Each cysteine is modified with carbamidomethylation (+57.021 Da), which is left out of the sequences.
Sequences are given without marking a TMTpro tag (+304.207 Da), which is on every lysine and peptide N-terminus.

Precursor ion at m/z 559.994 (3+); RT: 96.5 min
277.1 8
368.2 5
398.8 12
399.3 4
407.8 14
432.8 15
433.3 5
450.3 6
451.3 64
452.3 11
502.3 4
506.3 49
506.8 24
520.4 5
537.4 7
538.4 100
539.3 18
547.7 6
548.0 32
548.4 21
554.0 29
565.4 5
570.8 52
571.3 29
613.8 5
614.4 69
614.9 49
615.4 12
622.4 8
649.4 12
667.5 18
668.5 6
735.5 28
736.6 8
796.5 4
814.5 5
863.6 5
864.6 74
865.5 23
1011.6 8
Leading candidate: FLGIEFESK (confidence 99%)
Calculated monoisotopic mass: 1676.9635 Da | Backbone bonds with an ion: 8 of 8 | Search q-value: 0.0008 | Measured neutral mass: 1676.960 Da
Fragment annotation: 368.2 is b4++ | 398.8 is y4-H2O++ | 407.8 is y4++ | 432.8 is b5++ | 433.3 is y1-H2O | 451.3 is y1 | 506.3 is b6++ | 537.4 is a2 | 538.4 is y2 | 539.3 is y2 isotope | 548.4 is y7-H2O++ or b2-NH3 | 554.0 is parent-H2O+++ | 565.4 is b2 | 570.8 is b7++ | 613.8 is y8++ | 622.4 is b3 | 649.4 is y3-H2O | 667.5 is y3 | 668.5 is y3 isotope | 735.5 is b4 | 736.6 is b4 isotope | 796.5 is y4-H2O | 814.5 is y4 | 864.6 is b5 | 865.5 is b5 isotope | 1011.6 is b6

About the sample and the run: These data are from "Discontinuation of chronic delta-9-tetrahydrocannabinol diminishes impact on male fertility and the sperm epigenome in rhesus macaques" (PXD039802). Organism of origin: Macaca mulatta. Sample conditions: run type: fraction series; material: seminal fluid; mixed conditions: pre-THC, moderate THC, heavy THC and post-discontinuation samples plus pooled reference. Peptides were generated by digestion with trypsin. The spectra were recorded on Orbitrap Fusion. Low-resolution MS/MS; allow 0.5 m/z on fragment masses.